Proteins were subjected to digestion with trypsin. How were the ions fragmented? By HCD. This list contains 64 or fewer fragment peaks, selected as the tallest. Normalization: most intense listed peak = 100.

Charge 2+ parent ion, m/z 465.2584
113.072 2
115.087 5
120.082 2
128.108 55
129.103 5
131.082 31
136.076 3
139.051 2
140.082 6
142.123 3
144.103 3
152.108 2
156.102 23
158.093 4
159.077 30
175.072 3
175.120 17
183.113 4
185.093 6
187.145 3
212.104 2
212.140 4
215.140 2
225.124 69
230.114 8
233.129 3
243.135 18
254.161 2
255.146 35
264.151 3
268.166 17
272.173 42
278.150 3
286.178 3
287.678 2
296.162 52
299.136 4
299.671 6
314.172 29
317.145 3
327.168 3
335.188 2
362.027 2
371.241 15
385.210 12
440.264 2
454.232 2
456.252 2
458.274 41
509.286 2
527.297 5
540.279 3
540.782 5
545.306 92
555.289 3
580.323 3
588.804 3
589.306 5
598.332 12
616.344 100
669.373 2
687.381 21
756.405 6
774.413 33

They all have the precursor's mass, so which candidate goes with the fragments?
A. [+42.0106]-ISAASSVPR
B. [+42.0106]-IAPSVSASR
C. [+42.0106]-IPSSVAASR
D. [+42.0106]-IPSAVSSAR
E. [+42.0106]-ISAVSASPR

The answer is A. How many b and y ions match? 12 for A, 3 for B, 3 for C, 3 for D and 8 for E.

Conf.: near certain, 99%
Identified fragments: [(175.120, "y1"), (272.173, "y2"), (371.241, "y3"), (458.274, "y4"), (545.306, "y5"), (616.344, "y6"), (687.381, "y7"), (774.413, "y8"), (156.102, "b1"), (243.135, "b2"), (314.172, "b3"), (385.210, "b4"), (158.093, "y1-NH3"), (254.161, "y2-H2O"), (255.146, "y2-NH3"), (440.264, "y4-H2O"), (527.297, "y5-H2O"), (264.151, "y5-H2O++"), (598.332, "y6-H2O"), (299.671, "y6-H2O++"), (669.373, "y7-H2O"), (335.188, "y7-H2O++"), (756.405, "y8-H2O"), (225.124, "b2-H2O"), (296.162, "b3-H2O"), (454.232, "b5-H2O"), (128.108, "a1"), (215.140, "a2"), (286.178, "a3"), (456.252, "prec-H2O++"), (131.082, "int(SA-CO)"), (159.077, "int(SA)"), (175.072, "int(SS)"), (212.104, "int(SAA-H2O)"), (230.114, "int(SAA)"), (317.145, "int(SAAS)")]